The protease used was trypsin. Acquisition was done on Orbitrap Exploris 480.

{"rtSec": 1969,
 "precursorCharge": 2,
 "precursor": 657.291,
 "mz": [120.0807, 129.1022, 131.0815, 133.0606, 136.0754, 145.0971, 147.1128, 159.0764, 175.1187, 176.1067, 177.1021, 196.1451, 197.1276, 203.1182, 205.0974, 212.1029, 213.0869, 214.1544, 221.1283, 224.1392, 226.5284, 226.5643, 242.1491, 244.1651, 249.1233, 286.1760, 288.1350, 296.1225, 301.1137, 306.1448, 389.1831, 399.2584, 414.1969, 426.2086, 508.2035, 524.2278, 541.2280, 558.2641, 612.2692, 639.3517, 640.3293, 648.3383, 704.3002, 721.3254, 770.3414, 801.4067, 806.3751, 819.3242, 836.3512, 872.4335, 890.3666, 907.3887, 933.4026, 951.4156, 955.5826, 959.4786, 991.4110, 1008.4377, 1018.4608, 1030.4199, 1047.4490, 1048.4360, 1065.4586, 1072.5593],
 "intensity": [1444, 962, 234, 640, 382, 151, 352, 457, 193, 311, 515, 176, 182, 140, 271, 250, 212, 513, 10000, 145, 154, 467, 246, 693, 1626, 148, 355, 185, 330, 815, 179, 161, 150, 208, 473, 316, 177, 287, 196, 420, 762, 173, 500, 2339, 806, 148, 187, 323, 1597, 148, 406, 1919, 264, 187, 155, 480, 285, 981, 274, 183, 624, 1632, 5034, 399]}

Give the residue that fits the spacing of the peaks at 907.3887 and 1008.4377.
They sit 101.0490 apart, and that matches threonine (T) (residue mass 101.0477).

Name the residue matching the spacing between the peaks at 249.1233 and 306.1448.
That is a gap of 57.0215, so it matches glycine (G) (residue mass 57.0215).

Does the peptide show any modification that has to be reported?
No, none to report.

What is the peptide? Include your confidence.
TFGTADGRPDYN
Assignment confidence: 99%

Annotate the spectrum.
a2 221.1283, y10 1065.4586, y6 721.3254, y8 907.3887, y10-NH3 1048.4360, b2 249.1233, y7 836.3512, immonium F 120.0807, y9 1008.4377, b3 306.1448, y1 133.0606, y10-H2O 1047.4490, int. FG-CO 177.1021, y6-NH3 704.3002, y4 508.2035, int. GT 159.0764, y8-NH3 890.3666, immonium Y 136.0754, b3-H2O 288.1350, y7-NH3 819.3242, y10-H2O++ 524.2278, y9-NH3 991.4110, b10 1018.4608, int. FG 205.0974, int. GT-CO 131.0815, int. PD 213.0869, int. DGRP 426.2086, b8 806.3751, y2 296.1225, b4-H2O 389.1831

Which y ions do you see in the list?
y1, y2, y4, y6, y7, y8, y9 and y10.

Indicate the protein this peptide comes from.
ABC-type dipeptide transport system, periplasmic component (Ferpe_0409, H9UAK6), residues 351 to 362.